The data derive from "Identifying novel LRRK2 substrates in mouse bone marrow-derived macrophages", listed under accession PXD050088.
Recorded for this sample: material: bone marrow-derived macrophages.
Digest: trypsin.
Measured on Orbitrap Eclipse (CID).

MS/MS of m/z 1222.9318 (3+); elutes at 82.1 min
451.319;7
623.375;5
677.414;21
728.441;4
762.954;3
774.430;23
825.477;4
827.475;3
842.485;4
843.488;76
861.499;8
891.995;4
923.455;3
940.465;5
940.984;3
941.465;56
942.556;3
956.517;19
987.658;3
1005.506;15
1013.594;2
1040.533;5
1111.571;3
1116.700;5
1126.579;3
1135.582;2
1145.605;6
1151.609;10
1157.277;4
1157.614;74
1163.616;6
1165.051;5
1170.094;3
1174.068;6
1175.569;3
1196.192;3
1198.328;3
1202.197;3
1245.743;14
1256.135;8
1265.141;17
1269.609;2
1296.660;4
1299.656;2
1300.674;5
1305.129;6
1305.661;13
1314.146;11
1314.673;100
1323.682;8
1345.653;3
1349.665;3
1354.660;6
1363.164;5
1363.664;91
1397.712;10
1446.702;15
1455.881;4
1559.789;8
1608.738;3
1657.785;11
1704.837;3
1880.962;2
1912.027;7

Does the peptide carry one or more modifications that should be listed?
Yes, list a TMTpro tag on the N-terminus, a TMTpro tag on K3, phosphorylation on S8, carbamidomethylation on C13, phosphorylation on S20 and a TMTpro tag on K23.

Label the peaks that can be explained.
y1 (451.319) | b5²⁺ (623.375) | y3 (677.414) | b7²⁺ (728.441) | b8-H3PO4²⁺ (762.954) | b9-H3PO4²⁺ (827.475) | y5-H3PO4 (843.488) | b10-H3PO4²⁺ (891.995) | y5-H2O (923.455) | b10²⁺ (940.984) | y5 (941.465) | y6-H3PO4 (942.556) | b11-H3PO4²⁺ (956.517) | b3 (987.658) | b11²⁺ (1005.506) | y7-H3PO4 (1013.594) | y6 (1040.533) | y7 (1111.571) | b4 (1116.700) | b14-H3PO4²⁺ (1135.582) | b14-H2O²⁺ (1175.569) | b5 (1245.743) | b17-H3PO4²⁺ (1265.141) | b16-H2O²⁺ (1269.609) | y9 (1299.656) | b17-H2O²⁺ (1305.129) | b18-H3PO4²⁺ (1314.673) | b18-H2O²⁺ (1354.660) | b18²⁺ (1363.664) | b20-H3PO4²⁺ (1446.702) | b7 (1455.881) | b22²⁺ (1608.738) | y12 (1657.785) | b10 (1880.962) | b11-H3PO4 (1912.027)

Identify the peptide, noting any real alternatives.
{"(tmtpro)-HIK(tmtpro)EEPLS(ph)EEEPC(cam)TSTAVPS(ph)PEK(tmtpro)": "99%"}

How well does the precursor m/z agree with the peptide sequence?
The error is -0.6 ppm relative to the theoretical m/z of 1222.9326.